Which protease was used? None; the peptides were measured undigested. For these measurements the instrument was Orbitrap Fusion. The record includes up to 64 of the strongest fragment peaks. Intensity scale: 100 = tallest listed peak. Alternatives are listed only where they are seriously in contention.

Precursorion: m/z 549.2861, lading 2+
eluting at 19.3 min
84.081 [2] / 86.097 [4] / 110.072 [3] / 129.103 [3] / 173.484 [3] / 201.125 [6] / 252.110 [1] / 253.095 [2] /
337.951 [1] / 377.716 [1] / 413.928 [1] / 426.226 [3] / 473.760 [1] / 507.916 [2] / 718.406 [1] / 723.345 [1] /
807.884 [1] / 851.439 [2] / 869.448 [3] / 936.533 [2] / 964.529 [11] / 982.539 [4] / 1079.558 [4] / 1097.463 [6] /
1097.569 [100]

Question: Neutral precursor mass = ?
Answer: Using (m/z − 1.00728) × 2, the mass is 1096.558 Da.

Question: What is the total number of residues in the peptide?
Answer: Residues: 9.

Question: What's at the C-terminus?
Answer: Aspartate, written D.

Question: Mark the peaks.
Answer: 84.081 = imm(K-NH3); 86.097 = imm(L/I); 110.072 = imm(H); 201.125 = a2; 377.716 = y6^2; 426.226 = b7^2; 473.760 = b8-H2O^2; 723.345 = b6; 851.439 = b7; 869.448 = y7; 936.533 = a8; 964.529 = b8; 982.539 = y8; 1097.569 = precursor

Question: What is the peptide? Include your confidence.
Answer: DIDHNKKID
Match probability: 99%

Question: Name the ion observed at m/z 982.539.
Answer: m/z 982.539 is labelled y8, which refers to the last 8 residues (IDHNKKID), charge 1+.

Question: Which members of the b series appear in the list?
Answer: b6, b7 and b8.

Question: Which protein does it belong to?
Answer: Filaggrin (FLG, P20930), residues 62 to 70.